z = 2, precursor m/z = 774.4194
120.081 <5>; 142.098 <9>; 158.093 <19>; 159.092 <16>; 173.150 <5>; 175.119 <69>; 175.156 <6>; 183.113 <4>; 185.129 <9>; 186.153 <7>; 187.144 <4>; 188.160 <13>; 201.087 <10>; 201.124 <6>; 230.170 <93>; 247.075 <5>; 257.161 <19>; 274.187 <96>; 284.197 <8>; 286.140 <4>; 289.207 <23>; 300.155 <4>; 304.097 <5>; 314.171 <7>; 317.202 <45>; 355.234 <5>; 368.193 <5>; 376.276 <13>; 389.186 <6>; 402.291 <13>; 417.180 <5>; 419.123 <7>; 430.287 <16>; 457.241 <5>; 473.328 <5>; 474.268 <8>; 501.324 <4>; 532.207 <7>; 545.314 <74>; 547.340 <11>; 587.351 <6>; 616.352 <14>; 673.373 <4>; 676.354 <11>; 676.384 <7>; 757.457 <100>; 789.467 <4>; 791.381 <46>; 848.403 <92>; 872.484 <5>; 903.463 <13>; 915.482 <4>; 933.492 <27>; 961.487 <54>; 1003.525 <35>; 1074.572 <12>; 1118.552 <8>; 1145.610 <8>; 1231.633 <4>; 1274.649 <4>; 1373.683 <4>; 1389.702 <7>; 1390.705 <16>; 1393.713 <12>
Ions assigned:
175.119  y1 +R
274.187  y2 +V
474.268  y4 +AE
587.351  y5 +I
757.457  y7 +GI
872.484  y8 +D
1003.525  y9 +M
1118.552  y10 +D
1231.633  y11 +L
317.202  b1 +(tmt)-S
430.287  b2 +L
545.314  b3 +D
676.354  b4 +M
791.381  b5 +D
848.403  b6 +G
961.487  b7 +I
1074.572  b8 +I
1145.610  b9 +A
1274.649  b10 +E
158.093  y1-NH3
257.161  y2-NH3
457.241  y4-NH3
289.207  a1
402.291  a2
933.492  a7
185.129  int(IA)
201.087  int(AE)
247.075  int(DM)
284.197  int(GII)
286.140  int(DGI)
300.155  int(AEV)
304.097  int(MDG)
314.171  int(IAE)
355.234  int(GIIA)
417.180  int(MDGI)
419.123  int(DMDG)
230.170  cleaved tag
Suggested sequence: (tmt)-SLDMDGIIAEVR
How sure: 0.99
Competing matches: none found
PTMs: a TMT 6/10/11-plex tag on the N-terminus | Error: +0.9 ppm | Matched intensity: 82% | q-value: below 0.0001 | Source protein: Keratin, type II cytoskeletal 8 (Krt8, P11679) | Taxon: Mus musculus | Measured neutral mass: 1546.824 Da | Residues the ladder does not order: none

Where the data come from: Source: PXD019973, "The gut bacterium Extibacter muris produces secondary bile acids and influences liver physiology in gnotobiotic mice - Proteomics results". This sample is of Mus musculus origin. The sample: material: liver. Proteins were cut into peptides with trypsin. Acquired on Q Exactive HF.